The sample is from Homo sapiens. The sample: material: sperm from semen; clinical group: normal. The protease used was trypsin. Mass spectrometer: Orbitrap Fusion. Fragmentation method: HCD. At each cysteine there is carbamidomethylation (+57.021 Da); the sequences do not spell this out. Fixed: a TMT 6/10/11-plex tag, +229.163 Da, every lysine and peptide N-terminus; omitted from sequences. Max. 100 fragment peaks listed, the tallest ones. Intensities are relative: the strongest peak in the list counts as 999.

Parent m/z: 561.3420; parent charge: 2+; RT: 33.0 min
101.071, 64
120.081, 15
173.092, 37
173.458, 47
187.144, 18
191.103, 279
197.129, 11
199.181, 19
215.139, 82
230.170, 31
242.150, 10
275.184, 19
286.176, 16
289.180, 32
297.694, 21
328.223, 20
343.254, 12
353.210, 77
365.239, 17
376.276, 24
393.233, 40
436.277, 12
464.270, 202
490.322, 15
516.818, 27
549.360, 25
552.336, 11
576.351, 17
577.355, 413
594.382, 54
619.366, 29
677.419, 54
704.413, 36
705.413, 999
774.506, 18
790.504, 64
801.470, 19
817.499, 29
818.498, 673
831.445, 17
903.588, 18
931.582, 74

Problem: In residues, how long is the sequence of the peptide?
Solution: It has 8 residues.

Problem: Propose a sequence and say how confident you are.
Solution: {"YAIQLITA": "99%"}

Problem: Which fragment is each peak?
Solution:
ion	m/z
Imm-Q	101.071
y2-H2O	173.092
internal-IT-CO	187.144
y2	191.103
internal-IT-H2O	197.129
internal-IT	215.139
tag ion	230.170
internal-IQ	242.150
y3-H2O	286.176
internal-LIT	328.223
a1	365.239
b1	393.233
a2	436.277
b2	464.270
a3	549.360
parent-H2O++	552.336
b3	577.355
a4	677.419
b4	705.413
a5	790.504
b5-NH3	801.470
b5	818.498
a6	903.588
b6	931.582